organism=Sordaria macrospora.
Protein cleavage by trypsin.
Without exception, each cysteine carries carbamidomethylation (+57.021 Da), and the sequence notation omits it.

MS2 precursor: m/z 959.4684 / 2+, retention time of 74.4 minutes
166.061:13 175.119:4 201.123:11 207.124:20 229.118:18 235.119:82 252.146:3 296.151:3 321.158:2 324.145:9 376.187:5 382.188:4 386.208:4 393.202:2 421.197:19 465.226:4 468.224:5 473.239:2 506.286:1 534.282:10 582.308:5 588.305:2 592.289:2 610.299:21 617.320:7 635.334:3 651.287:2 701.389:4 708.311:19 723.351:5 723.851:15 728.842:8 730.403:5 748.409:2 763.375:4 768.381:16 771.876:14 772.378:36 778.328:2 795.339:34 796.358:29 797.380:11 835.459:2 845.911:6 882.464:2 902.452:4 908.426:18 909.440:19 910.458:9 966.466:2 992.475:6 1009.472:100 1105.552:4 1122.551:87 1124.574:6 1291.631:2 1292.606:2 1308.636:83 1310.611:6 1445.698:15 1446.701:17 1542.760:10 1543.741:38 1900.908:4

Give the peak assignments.
175.119 is y1 +R | 651.287 is y5 | 708.311 is y6 +G | 795.339 is y7 +S | 908.426 is y8 +I | 1009.472 is y9 +T | 1122.551 is y10 +I | 1308.636 is y11 +W | 1445.698 is y12 +H | 723.351 is y12++ | 1542.760 is y13 +P | 771.876 is y13++ | 229.118 is b2 +DL | 376.187 is b3 +F | 473.239 is b4 +P | 610.299 is b5 +H | 592.289 is b5-H2O | 201.123 is a2 | 207.124 is internal PH-CO | 235.119 is internal PH | 296.151 is internal HW-CO | 324.145 is internal HW | 382.188 is internal FPH | 421.197 is internal PHW | 534.282 is internal PHWI | 635.334 is internal PHWIT | 748.409 is internal PHWITI | 1446.701 is y12 isotope

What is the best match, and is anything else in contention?
- DLFPHWITISGTCNTR (prob. 0.99)

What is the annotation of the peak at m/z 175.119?
The annotation at m/z 175.119 is y1, which stands for the last residue (R), charge 1+.